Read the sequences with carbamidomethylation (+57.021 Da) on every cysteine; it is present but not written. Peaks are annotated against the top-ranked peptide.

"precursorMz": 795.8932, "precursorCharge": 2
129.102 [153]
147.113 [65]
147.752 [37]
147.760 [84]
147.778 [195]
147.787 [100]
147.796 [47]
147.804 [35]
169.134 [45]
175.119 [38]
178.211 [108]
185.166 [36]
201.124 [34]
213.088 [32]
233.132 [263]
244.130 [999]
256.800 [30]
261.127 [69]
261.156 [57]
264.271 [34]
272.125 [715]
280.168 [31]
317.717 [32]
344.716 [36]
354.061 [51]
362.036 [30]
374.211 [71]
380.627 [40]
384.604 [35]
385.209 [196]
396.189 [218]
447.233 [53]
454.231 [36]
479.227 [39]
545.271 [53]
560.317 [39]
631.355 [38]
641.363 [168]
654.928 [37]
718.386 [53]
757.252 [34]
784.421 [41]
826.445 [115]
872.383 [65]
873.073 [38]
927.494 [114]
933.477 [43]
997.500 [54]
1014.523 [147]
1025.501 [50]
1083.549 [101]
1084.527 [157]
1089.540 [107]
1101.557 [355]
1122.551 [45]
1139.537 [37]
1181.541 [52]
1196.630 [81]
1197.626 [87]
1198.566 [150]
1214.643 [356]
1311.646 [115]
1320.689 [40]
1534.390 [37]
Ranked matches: none found

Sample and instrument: The sample was obtained from Borreliella burgdorferi. The sample: run type: fraction series; strain: B31-5A4; extract: total proteome, high pH reversed-phase fractionation; fraction: fraction 14.